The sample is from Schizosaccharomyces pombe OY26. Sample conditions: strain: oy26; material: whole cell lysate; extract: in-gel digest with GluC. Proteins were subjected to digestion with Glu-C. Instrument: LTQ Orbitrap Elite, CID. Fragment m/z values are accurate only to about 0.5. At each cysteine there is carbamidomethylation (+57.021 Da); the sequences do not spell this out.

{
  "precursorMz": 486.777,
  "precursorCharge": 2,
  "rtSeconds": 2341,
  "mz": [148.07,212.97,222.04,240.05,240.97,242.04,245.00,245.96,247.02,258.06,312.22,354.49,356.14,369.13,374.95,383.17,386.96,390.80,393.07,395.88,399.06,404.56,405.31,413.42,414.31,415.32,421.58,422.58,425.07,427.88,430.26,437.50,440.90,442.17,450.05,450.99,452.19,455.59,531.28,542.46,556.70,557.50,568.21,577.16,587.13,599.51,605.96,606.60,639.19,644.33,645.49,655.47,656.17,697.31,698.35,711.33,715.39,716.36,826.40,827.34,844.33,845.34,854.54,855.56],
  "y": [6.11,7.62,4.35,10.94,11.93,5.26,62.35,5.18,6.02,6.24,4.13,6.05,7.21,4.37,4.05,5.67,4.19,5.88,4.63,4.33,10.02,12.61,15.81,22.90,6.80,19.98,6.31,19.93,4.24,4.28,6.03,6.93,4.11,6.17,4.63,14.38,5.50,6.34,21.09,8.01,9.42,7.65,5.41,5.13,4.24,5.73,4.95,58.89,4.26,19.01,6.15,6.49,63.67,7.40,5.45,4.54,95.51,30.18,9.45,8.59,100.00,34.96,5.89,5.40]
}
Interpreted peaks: 148.07 -> y1, 531.28 -> y4, 644.33 -> y5, 715.39 -> y6, 844.33 -> y7, 422.58 -> y7++, 258.06 -> b2, 442.17 -> b4, 711.33 -> b6, 413.42 -> b7++, 697.31 -> y6-H2O, 826.40 -> y7-H2O, 240.05 -> b2-H2O, 240.97 -> b2-NH3, 312.22 -> b3-NH3, 645.49 -> y5 iso1, 716.36 -> y6 iso1, 845.34 -> y7 iso1
Suggested sequence: KEAIRINE
Assignment confidence: 99%
Elemental formula: C41H73N13O14 | Explained intensity: 47% | Protein: Eukaryotic translation initiation factor 3 subunit A (tif32, O74760) | Protein positions: 620-627 | Organism: Schizosaccharomyces pombe | Measured neutral mass: 971.539 Da | Residues whose order the peaks leave open: R5-I6